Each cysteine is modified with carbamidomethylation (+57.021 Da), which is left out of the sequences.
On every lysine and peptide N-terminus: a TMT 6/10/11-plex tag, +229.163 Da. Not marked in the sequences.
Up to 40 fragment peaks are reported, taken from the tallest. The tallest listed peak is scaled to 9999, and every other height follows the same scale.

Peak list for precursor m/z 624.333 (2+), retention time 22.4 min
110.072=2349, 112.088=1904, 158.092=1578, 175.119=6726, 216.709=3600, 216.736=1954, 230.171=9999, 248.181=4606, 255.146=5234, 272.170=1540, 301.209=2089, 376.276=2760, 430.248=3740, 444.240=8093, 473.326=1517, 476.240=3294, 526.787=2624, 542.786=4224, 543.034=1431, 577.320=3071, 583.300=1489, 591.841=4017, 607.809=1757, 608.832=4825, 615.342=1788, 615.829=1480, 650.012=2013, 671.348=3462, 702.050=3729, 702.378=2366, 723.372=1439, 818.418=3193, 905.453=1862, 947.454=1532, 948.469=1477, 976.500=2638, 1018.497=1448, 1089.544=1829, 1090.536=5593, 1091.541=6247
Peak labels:
112.088  Imm-R-NH3
158.092  y1-NH3
175.119  y1
230.171  intact tag
255.146  y2-NH3
272.170  y2
301.209  b1
430.248  b2
577.320  b3
615.829  precursor-NH3++
671.348  y7
818.418  b6
905.453  b7
947.454  y9
976.500  b8
Match: AEFPSGSAPR, 99%
PTMs: only the fixed ones; Formula: C52[13C]4H87N14[15N]O17; Theoretical neutral mass: 1246.6509 Da; Bonds covered: 7 of 9; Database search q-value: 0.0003; Protein match: Protocadherin gamma-C3 (Pcdhgc3, I6LBX8); Residues: 675-684; Observed mass: 1246.651 Da

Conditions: The sample was prepared from Rattus norvegicus. Recorded for this sample: material: adenohypophysis; multiplexed conditions: negative control and GnRH (gonadorelin) treated. Digestion enzyme: trypsin. Fragmentation: HCD; instrument: Q Exactive HF.